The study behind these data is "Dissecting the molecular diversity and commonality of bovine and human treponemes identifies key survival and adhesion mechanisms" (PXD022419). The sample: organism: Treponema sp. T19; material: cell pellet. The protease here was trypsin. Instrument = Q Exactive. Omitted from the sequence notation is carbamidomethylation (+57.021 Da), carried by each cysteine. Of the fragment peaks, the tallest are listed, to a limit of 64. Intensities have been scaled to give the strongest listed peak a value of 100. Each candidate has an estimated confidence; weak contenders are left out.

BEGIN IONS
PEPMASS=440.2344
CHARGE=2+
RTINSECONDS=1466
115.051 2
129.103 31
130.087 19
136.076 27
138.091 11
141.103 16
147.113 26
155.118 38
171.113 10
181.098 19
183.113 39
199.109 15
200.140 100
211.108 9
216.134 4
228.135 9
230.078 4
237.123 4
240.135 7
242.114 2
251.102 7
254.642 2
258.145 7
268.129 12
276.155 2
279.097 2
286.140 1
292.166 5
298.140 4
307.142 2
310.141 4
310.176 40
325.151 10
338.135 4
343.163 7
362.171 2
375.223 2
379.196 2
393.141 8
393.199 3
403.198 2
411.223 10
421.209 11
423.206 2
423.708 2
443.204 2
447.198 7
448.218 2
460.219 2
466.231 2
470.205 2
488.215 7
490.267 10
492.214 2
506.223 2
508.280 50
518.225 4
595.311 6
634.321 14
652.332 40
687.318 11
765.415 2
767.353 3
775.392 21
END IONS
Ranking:
* NLGSPTYK | confident, 99%
Modifications: none | Molecular formula: C39H62N10O13 | Mass error: +5.1 ppm | Share of listed intensity explained: 65% | Backbone bonds with an ion: 7 of 7 | Precursor neutral mass: 878.454 Da
Marked peaks:
| m/z | ion |
|---|---|
| 129.103 | y1-18 |
| 130.087 | y1-17 |
| 136.076 | imm Y |
| 147.113 | y1 |
| 171.113 | internal LG |
| 181.098 | internal PT-18 |
| 199.109 | internal PT |
| 200.140 | a2 |
| 211.108 | b2-17 |
| 228.135 | b2 |
| 240.135 | internal LGS-18 |
| 242.114 | internal GSP |
| 254.642 | y4(2+) |
| 258.145 | internal LGS |
| 268.129 | b3-17 |
| 286.140 | internal SPT |
| 292.166 | y2-18 |
| 310.176 | y2 |
| 362.171 | internal PTY |
| 411.223 | y3 |
| 490.267 | y4-18 |
| 508.280 | y4 |
| 595.311 | y5 |
| 634.321 | y6-18 |
| 652.332 | y6 |
| 765.415 | y7 |
Apparently also in the isolation window: INDYVEK [z=2] - y2 276.155, b3 343.163, y3 375.223, b4 506.223, y6 767.353